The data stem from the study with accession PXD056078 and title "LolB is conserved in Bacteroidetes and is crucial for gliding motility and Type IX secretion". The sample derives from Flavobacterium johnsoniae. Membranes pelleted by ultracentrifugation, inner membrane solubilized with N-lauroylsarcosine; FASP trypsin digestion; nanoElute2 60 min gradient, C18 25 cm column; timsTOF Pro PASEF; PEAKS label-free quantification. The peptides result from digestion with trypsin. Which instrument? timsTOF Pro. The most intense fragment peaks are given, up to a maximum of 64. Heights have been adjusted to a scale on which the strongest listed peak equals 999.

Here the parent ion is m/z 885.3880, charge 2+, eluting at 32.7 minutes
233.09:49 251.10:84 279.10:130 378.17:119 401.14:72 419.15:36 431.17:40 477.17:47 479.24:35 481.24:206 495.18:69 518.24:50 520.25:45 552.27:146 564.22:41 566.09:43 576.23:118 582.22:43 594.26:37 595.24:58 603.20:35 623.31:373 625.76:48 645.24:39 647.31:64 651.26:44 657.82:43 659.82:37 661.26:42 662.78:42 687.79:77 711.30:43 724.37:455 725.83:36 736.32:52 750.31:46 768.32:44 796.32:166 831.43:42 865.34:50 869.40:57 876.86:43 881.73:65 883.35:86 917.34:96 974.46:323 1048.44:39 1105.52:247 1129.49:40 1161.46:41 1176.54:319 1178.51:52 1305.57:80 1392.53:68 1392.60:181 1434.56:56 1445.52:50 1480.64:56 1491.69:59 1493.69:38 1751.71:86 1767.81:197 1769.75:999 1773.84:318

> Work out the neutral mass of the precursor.
Applying (m/z − 1.00728) × 2 yields 1768.761 Da.

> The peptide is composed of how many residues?
15 residues.

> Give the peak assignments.
  481.24 y4+
  552.27 y5+ +A
  623.31 y6+ +A
  724.37 y7+ +T
  974.46 y9+ +SY
  1176.54 y10+ +W[+15.9949]
  1305.57 y11+ +E
  1392.60 y12+ +S
  1491.69 y13+ +V
  279.10 b2+ +YD
  378.17 b3+ +V
  796.32 b6+ +SEW[+15.9949]
  883.35 b7+ +S
  869.40 y8-H2O+
  687.79 y12-H2O++
  576.23 b5-H2O+
  865.34 b7-H2O+
  251.10 a2+
  768.32 a6+
  876.86 precursor-NH3++
  401.14 internal-SEW[+15.9949]-H2O
  419.15 internal-SEW[+15.9949]
  431.17 internal-DVSE
  582.22 internal-EW[+15.9949]SY

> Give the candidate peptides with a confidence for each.
- YDVSEW[+15.9949]SYTAAGNYK: strong, 90%